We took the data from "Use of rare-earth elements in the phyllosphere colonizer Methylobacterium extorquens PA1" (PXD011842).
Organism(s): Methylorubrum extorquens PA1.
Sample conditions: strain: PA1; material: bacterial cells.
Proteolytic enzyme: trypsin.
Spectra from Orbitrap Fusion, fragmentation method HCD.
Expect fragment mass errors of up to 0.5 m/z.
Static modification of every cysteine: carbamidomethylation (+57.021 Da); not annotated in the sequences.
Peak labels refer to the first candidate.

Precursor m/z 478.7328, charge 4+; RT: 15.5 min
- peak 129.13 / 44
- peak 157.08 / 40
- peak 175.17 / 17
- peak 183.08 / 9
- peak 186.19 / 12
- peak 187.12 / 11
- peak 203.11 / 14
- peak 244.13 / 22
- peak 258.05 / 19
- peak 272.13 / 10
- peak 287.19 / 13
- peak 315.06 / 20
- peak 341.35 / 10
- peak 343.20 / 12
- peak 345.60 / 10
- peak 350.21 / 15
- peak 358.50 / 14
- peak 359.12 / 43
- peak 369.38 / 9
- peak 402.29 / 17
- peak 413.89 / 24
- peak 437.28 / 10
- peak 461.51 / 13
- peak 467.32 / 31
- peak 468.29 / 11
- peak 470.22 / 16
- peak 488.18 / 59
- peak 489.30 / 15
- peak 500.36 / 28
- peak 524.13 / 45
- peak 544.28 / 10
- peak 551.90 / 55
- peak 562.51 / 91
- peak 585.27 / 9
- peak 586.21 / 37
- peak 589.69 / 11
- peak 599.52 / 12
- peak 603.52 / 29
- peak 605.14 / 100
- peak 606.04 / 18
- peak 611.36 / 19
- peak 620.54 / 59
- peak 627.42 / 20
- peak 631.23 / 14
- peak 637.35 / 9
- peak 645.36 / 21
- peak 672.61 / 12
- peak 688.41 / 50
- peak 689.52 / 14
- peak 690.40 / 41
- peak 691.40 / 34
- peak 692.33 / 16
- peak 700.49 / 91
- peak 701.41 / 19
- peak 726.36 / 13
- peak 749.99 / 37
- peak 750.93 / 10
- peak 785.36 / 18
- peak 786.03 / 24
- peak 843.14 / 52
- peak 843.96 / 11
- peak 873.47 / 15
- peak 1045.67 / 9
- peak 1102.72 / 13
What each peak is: 175.17 (y1) | 402.29 (y3) | 631.23 (y5) | 688.41 (y6) | 873.47 (y8) | 437.28 (y8(2+)) | 488.18 (y9(2+)) | 1045.67 (y10) | 1102.72 (y11) | 551.90 (y11(2+)) | 620.54 (y12(2+)) | 700.49 (y13(2+)) | 467.32 (y13(3+)) | 749.99 (y14(2+)) | 785.36 (y15(2+)) | 524.13 (y15(3+)) | 843.14 (y16(2+)) | 562.51 (y16(3+)) | 586.21 (y17(3+)) | 605.14 (y18(3+)) | 157.08 (b2) | 343.20 (b4) | 129.13 (a2) | 500.36 (y14(3+) or y4-17) | 689.52 (y6 iso1)
Suggested sequence: VGADAVCHGATGKGNDQVR
Estimated probability: 99%
PTMs: only the fixed ones; Theoretical neutral mass: 1910.9017 Da; Error: +0.2 ppm; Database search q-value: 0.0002; From protein: Argininosuccinate synthase (argG, A0A1S1P3R3); Residues: 118-136; Taxon: Methylorubrum extorquens